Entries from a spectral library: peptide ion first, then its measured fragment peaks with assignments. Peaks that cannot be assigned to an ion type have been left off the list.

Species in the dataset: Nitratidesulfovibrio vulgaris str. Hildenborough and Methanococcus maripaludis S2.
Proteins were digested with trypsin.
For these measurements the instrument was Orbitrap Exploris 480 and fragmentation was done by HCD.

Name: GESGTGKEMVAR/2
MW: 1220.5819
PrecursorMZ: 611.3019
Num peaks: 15
159.077 341 a2
175.120 256 y1
187.073 254 b2
446.241 134 y8++
474.755 229 y9++
476.271 130 y4
509.264 173 y10-H2O++
518.269 999 y10++
602.294 517 p-H2O++
605.310 378 y5
733.404 155 y6
790.428 525 y7
891.467 201 y8
948.502 234 y9
1035.527 336 y10
Probability correct: 99%

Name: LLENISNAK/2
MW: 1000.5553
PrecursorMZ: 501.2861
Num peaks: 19
102.056 52 imm E
129.103 454 y1-H2O
130.086 87 y1-NH3
147.113 307 y1
199.181 888 a2
200.139 63 y2-H2O
201.125 43 y2-NH3
218.150 187 y2
227.176 348 b2
228.135 63 int. NI
315.168 47 y3-NH3
332.193 78 y3
357.175 57 int. LEN
419.227 282 y4
532.309 110 y5
646.354 346 y6
757.381 151 y7-H2O
775.397 999 y7
888.482 328 y8
Probability correct: 99%